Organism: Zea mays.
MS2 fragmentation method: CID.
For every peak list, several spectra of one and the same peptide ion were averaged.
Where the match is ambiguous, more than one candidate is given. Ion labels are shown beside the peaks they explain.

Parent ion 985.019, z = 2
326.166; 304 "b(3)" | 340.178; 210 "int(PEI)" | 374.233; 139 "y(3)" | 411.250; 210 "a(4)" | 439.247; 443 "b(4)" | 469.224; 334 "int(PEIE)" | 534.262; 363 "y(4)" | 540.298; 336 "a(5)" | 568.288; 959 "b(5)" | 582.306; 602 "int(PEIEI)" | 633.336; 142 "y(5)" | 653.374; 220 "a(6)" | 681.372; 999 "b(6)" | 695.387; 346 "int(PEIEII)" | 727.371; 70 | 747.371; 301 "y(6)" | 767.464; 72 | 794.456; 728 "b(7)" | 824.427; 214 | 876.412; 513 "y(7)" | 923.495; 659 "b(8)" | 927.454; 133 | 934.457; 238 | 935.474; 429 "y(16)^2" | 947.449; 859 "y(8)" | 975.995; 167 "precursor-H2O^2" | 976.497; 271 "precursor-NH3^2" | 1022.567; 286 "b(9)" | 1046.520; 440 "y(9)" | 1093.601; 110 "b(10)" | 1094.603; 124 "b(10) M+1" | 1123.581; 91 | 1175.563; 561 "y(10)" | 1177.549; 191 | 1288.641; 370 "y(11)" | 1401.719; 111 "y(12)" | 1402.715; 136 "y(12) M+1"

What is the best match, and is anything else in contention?
1. VPEIEIIEVAENVC[Carbamidomethyl]NLK [0.99]

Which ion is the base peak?
The peak at m/z 681.372 belongs to b(6), i.e. the first 6 residues (VPEIEI), charge 1+.

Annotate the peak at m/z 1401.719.
What appears at m/z 1401.719 is y(12), namely the last 12 residues (IIEVAENVCNLK), charge 1+.